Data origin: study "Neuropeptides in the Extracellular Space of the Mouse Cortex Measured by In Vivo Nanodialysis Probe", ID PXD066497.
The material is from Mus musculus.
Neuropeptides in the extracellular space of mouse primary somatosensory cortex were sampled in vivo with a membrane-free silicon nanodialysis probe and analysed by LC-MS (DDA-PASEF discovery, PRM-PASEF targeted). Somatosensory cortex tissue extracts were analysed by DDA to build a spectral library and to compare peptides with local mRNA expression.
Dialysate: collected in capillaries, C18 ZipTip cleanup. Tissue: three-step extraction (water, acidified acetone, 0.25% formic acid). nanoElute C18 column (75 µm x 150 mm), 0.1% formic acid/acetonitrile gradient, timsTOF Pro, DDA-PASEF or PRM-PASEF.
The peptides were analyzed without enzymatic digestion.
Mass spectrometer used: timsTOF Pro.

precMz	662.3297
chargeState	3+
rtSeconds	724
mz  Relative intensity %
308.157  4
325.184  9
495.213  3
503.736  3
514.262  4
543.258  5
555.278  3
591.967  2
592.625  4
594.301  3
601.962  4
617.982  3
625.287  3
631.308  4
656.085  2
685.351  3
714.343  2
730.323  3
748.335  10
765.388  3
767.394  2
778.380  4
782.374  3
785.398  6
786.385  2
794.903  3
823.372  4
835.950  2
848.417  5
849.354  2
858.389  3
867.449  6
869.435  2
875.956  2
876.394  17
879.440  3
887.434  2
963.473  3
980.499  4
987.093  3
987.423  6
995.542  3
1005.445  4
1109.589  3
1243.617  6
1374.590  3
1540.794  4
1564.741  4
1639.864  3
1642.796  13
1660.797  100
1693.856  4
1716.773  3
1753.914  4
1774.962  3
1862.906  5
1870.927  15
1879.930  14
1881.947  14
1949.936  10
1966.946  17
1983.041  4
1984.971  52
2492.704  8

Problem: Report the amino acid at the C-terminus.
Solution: Serine, symbol S.

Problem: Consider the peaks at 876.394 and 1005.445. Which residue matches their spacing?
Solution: The observed gap, 129.051, agrees with the residue mass of glutamate (E), 129.043.

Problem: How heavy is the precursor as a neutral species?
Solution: Neutral mass = 3 × (m/z − 1.00728) = 1983.967 Da.

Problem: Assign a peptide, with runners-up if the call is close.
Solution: NPLPSKETIEQEKQAGES
Estimated probability: 99%
Close rivals: none

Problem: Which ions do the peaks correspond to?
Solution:
b3-NH3: 308.157
b3: 325.184
int. QEKQ: 514.262
y16 3+: 591.967
y7-H2O: 730.323
y7: 748.335
y14 2+: 782.374
y8-H2O: 858.389
b8: 867.449
b16 2+: 875.956
y8: 876.394
y16 2+: 887.434
y9-H2O: 987.423
y9: 1005.445
b10: 1109.589
y15-H2O: 1642.796
y15: 1660.797
b15: 1693.856
b17-NH3: 1862.906
y17: 1870.927
b17: 1879.930
parent: 1984.971